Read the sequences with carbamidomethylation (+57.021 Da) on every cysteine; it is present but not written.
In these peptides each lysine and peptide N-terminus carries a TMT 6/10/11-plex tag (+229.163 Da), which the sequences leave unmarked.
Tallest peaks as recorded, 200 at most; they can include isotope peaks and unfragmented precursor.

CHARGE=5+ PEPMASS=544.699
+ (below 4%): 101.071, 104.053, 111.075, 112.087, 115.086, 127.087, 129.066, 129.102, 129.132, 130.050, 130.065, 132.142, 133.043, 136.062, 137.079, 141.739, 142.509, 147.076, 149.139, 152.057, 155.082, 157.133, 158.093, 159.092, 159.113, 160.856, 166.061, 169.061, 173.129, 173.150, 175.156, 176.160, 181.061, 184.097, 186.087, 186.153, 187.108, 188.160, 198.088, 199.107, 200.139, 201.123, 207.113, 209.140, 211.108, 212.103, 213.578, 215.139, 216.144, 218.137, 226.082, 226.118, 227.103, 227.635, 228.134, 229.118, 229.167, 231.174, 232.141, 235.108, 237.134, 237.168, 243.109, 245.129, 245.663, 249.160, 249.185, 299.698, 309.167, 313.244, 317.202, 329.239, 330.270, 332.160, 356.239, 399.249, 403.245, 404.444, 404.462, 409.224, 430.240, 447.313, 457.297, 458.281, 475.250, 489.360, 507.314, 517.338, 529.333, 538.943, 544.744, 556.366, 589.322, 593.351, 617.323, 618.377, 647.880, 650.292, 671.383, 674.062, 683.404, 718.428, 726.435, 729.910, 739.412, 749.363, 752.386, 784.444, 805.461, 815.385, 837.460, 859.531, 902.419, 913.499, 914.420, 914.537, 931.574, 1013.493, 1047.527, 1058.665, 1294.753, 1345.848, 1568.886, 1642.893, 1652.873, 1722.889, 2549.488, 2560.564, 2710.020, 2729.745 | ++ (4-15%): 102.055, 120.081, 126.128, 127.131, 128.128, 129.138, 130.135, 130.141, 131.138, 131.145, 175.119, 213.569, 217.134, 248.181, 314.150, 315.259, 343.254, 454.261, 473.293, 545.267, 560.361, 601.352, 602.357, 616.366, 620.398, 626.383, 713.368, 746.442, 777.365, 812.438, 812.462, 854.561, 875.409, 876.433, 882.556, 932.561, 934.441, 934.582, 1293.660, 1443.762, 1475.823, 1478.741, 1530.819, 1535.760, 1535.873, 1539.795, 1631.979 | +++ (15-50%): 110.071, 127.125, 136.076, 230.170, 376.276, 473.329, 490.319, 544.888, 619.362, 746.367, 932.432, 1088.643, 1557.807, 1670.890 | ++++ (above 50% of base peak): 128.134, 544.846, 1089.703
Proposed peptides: {"SHYEEGPGKNLPFSVENK": 0.99}
Elemental formula: C114[13C]12H194N27[15N]3O36; Monoisotopic mass: 2718.4586 Da; Cleavages seen: 14 of 17; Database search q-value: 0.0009; Protein: Cytochrome c oxidase subunit 7C, mitochondrial (COX7C, P15954); Protein's organism: Homo sapiens
Peaks accounted for: Imm-E 102.06 | Imm-H 110.07 | Imm-H+i 111.08 | Imm-F 120.08 | tag reporter 126.13 | tag reporter 127.13 | tag reporter 127.13 | tag reporter 128.13 | tag reporter 128.13 | tag reporter 129.13 | tag reporter 129.14 | tag reporter 130.14 | tag reporter 130.14 | tag reporter 131.14 | tag reporter 131.15 | tag reporter+i 132.14 | Imm-Y 136.08 | Imm-Y+i 137.08 | GPG internal 212.10 | b2^2 227.64 | whole tag 230.17 | whole tag+i 231.17 | y2^2 245.66 | b3^2 309.17 | PFS-18 internal 314.15 | b1 317.20 | PFS internal 332.16 | y1 376.28 | b2 454.26 | y2-17 473.29 | y2 490.32 | GKN internal 529.33 | y3-18 601.35 | b3 617.32 | y3 619.36 | PGKN internal 626.38 | y4 718.43 | b4 746.37 | y5 805.46 | b5 875.41 | b6-18 914.42 | b6 932.43 | b9 1443.76 | b10-18 1539.80 | b10 1557.81 | a11 1642.89 | b11-18 1652.87 | b11 1670.89

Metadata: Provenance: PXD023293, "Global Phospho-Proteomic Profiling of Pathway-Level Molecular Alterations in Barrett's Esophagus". The specimen is from Homo sapiens. Protease: trypsin. MS used: Q Exactive HF-X. The peak lists were processed by MaxQuant, which moves fragments of known charge to their 1+ m/z.